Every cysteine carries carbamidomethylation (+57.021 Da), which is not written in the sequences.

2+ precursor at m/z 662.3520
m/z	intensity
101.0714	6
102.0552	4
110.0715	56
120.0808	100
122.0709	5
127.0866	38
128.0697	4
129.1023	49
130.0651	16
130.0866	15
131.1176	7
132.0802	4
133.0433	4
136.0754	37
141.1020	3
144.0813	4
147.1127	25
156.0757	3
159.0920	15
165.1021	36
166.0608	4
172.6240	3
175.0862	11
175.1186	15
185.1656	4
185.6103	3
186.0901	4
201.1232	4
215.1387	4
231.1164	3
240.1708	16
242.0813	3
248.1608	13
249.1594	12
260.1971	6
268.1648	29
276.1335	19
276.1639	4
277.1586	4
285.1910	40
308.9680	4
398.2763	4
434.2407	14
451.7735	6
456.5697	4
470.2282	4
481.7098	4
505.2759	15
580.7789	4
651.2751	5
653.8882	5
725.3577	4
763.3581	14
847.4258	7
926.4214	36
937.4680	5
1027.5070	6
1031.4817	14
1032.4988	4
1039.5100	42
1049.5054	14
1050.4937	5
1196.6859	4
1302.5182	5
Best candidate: (+43.01)-LKIYEEAWTK, near certain, 98%
PTMs: carbamylation on the N-terminus; Theoretical neutral mass: 1322.6871 Da; Precursor error: +1.8 ppm; Matched intensity: 41%; Bond coverage: 7 of 9; From protein: N-alpha-acetyltransferase 15, NatA auxiliary subunit (NAA15, Q9BXJ9); Residues: 277-286; Species: Homo sapiens; Precursor neutral mass: 1322.689 Da; Stretches of unproven order: L1-K2
Fragment ions: 102.0552 is imm E | 129.1023 is a1 | 130.0866 is y1-NH3 | 136.0754 is imm Y | 147.1127 is y1 | 159.0920 is imm W | 248.1608 is y2 | 268.1648 is b2-NH3 | 285.1910 is b2 | 398.2763 is b3 | 434.2407 is y3 | 505.2759 is y4 | 580.7789 is b9-NH3^2 | 763.3581 is y6 | 926.4214 is y7 | 1039.5100 is y8

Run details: The sample under study is from Homo sapiens. Sample conditions: strain: LoVo. Digest: trypsin. How were the ions fragmented? By HCD.